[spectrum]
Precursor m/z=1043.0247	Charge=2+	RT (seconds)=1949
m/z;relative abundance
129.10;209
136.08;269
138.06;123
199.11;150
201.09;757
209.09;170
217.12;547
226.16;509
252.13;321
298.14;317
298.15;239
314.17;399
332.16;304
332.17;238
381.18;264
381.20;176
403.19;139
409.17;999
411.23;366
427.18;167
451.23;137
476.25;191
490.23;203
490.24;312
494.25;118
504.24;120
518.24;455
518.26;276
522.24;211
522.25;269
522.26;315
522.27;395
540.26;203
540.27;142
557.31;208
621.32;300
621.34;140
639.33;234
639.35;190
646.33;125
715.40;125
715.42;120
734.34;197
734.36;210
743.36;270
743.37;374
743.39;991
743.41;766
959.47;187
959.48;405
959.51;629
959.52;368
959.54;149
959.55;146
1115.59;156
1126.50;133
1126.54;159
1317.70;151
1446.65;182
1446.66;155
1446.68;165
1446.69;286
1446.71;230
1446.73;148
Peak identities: 199.11 = a2, 209.09 = b2-H2O, 217.12 = y2, 298.14 = b3, 314.17 = int AEL, 403.19 = y3, 409.17 = b4-H2O, 411.23 = int PAEL, 427.18 = b4, 518.24 = int PSFW, 522.26 = b5-H2O, 540.27 = b5, 557.31 = int PKPSF, 621.32 = b6-H2O, 639.33 = b6, 734.36 = y6, 743.39 = int PKPSFW, 959.51 = y8, 1115.59 = y10, 1126.54 = b11, 1446.69 = y13
Rank 1: EPAELVESDGVPKPSFWPT, probability 99%
Mods: none
Formula: C96H141N21O31
Monoisotopic mass: 2084.0102 Da
Share of listed intensity explained: 41%
Backbone bonds with an ion: 9 of 18
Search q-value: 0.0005
Organism: Homo sapiens
Measured neutral mass: 2084.035 Da
Stretches of unproven order: E1-A3, E7-D9, G10-V11, P12-K13, P14-F16, P18-T19

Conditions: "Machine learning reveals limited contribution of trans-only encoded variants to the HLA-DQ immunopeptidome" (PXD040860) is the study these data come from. Source organism: Homo sapiens. Sample details: run type: fraction series; strain: IHW09090; material: HLA-homozygous B lymphoblastoid cells; medium: RPMI with 15% fetal bovine serum and sodium pyruvate; extract: HLA-DQ-bound peptides (SPVL3 antibody affinity eluate); fraction: RP-HPLC fraction 24. The samples were not digested with a protease. Mass spectrometer: TripleTOF 5600.